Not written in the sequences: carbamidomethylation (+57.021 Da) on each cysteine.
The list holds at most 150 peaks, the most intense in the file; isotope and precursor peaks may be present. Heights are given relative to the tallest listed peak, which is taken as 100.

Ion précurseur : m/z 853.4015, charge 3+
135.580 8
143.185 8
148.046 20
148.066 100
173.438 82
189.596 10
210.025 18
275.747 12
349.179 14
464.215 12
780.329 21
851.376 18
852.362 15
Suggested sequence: VDIIATQQNDGNQGGPVAGCVN[+0.9840]SSR
How sure: tentative, 60%
Identified fragments:
349.179,y3
464.215,y4
780.329,y7
851.376,y8

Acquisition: Sample: Mus musculus. Conditions of this sample: material: testis lysate; treatment: SLX/SLXL1 antibody immunoprecipitation. Proteins were subjected to digestion with trypsin. Fragmentation = HCD.